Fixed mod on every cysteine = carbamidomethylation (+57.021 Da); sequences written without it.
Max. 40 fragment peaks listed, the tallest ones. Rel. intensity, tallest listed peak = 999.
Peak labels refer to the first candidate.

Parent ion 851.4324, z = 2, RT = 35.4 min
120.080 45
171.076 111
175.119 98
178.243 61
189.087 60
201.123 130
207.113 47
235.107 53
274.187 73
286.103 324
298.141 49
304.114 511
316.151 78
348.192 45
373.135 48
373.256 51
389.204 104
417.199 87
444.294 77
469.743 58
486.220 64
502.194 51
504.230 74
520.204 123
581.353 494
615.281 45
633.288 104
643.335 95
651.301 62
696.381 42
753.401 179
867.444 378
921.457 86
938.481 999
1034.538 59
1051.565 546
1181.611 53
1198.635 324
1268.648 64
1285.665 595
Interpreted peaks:
m/z 175.119: y1 +R
m/z 274.187: y2 +V
m/z 373.256: y3 +V
m/z 444.294: y4 +A
m/z 581.353: y5 +H
m/z 696.381: y6 +D
m/z 753.401: y7 +G
m/z 867.444: y8 +N
m/z 938.481: y9 +A
m/z 469.743: y9++
m/z 1051.565: y10 +I
m/z 1198.635: y11 +F
m/z 1285.665: y12 +S
m/z 643.335: y12++
m/z 189.087: b2 +ST
m/z 304.114: b3 +D
m/z 417.199: b4 +I
m/z 504.230: b5 +S
m/z 651.301: b6 +F
m/z 921.457: y9-NH3
m/z 1034.538: y10-NH3
m/z 1181.611: y11-NH3
m/z 1268.648: y12-NH3
m/z 171.076: b2-H2O
m/z 286.103: b3-H2O
m/z 486.220: b5-H2O
m/z 633.288: b6-H2O
m/z 389.204: a4
m/z 201.123: int. IS
m/z 207.113: int. SF-CO
m/z 235.107: int. SF
m/z 298.141: int. DIS-H2O
m/z 316.151: int. DIS
m/z 348.192: int. ISF
m/z 120.080: imm F
Peptide call: STDISFIANGDHAVVR [confident, 99%]
Elemental formula: C73H116N22O25
Monoisotopic mass: 1700.8482 Da
Intensity explained: 95%
Bond coverage: 14 of 15
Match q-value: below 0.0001
Stretches of unproven order: S1-T2

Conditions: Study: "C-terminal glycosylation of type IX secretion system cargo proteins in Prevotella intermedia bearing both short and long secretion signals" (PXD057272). The sample is from Prevotella intermedia ATCC 25611 = DSM 20706. Recorded for this sample: strain: ATCC 25611; medium: brain-heart infusion and tryptic soy broth with hemin, vitamin K and cysteine; time: 24 h growth. Proteins were subjected to digestion with trypsin. Instrument: Orbitrap Fusion Lumos.